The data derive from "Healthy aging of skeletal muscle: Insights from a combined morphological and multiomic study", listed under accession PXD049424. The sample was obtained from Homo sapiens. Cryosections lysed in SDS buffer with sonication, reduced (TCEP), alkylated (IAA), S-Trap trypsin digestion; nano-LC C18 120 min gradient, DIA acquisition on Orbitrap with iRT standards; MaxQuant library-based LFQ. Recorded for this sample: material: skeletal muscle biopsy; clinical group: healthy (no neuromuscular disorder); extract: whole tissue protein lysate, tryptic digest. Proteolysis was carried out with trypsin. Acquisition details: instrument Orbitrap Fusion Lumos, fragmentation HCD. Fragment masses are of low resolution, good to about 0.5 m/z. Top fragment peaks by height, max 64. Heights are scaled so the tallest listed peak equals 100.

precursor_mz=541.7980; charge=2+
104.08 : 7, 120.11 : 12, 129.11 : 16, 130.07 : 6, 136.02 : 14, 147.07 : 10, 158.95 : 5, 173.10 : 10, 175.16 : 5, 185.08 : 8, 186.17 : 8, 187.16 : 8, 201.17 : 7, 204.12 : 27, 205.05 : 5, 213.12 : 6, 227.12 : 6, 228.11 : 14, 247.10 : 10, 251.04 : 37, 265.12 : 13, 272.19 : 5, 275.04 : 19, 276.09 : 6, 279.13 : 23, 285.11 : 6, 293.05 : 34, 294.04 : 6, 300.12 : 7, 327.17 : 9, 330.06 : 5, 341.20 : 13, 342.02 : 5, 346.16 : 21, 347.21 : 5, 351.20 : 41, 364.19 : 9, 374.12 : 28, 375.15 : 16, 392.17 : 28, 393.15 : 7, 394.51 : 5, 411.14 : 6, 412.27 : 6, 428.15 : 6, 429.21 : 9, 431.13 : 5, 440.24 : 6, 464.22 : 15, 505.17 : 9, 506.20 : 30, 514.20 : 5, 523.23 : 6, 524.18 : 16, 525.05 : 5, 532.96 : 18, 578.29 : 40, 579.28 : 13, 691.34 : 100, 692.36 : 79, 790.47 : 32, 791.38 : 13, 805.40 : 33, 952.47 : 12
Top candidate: [Formyl]-YTVINLFGK
Estimated probability: 0.80
Fragment assignments:
120.11: immonium F
129.11: y1-H2O
136.02: immonium Y
147.07: y1
187.16: y2-NH3
204.12: y2
265.12: a2
275.04: b2-H2O
293.05: b2
346.16: y6++
351.20: y3
364.19: a3
374.12: b3-H2O
392.17: b3
393.15: b3 iso1
464.22: y4
505.17: b4
532.96: precursor-H2O++
578.29: y5
579.28: y5 iso1
691.34: y6
790.47: y7
791.38: y7 iso1